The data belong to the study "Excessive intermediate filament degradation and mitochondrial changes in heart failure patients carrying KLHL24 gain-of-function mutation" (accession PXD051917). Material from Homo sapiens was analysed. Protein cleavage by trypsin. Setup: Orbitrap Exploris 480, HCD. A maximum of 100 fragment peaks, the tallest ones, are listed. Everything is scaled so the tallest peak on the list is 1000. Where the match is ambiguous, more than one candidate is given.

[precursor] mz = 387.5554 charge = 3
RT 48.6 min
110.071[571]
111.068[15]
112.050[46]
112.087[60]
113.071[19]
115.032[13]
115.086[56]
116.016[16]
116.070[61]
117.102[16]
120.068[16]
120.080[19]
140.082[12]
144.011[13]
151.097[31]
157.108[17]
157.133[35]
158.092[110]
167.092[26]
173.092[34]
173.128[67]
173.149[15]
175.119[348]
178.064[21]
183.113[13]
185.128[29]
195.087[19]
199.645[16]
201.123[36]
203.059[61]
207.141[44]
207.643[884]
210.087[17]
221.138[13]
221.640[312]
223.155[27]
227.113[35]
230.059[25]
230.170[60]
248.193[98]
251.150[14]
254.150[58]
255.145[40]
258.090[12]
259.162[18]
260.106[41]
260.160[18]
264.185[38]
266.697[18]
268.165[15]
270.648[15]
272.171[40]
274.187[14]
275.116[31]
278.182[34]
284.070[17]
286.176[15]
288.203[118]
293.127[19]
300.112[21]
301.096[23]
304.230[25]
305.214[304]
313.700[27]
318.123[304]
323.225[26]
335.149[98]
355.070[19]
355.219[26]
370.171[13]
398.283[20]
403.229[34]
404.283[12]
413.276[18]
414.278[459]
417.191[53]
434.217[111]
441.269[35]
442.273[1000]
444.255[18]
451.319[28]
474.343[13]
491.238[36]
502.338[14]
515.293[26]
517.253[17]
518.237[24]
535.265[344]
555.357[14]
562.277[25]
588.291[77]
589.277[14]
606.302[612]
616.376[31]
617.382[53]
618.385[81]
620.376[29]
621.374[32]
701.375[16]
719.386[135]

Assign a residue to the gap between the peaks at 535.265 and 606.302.
The step is 71.037; alanine (A) has residue mass 71.037 and matches it.

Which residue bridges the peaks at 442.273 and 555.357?
The interval measures 113.084 and matches leucine or isoleucine (L/I), residue mass 113.084.

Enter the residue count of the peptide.
Peptide length = 7 residues.

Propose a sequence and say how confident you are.
[+304.2071]-HIATVC[+57.0215]R
Chance of being right: 99%

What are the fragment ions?
110.071 = immonium H | 112.087 = immonium R-NH3 | 157.108 = y1-H2O | 157.133 = int. IA-CO | 158.092 = y1-NH3 | 173.092 = int. AT | 173.128 = int. TV-CO | 175.119 = y1 | 183.113 = int. TV-H2O | 185.128 = int. IA | 201.123 = int. TV | 221.640 = b1^2 | 260.106 = int. VC[+57.0215] | 268.165 = int. IAT-H2O | 278.182 = b2^2 | 286.176 = int. IAT | 305.214 = tag ion | 313.700 = b3^2 | 318.123 = y2-NH3 | 335.149 = y2 | 355.219 = b4-H2O^2 | 414.278 = a1 | 417.191 = y3-NH3 | 434.217 = y3 | 442.273 = b1 | 517.253 = y4-H2O | 518.237 = y4-NH3 | 535.265 = y4 | 555.357 = b2 | 588.291 = y5-H2O | 589.277 = y5-NH3 | 606.302 = y5 | 701.375 = y6-H2O | 719.386 = y6

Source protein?
EGF domain-specific O-linked N-acetylglucosamine transferase (EOGT, Q5NDL2), residues 56 to 62.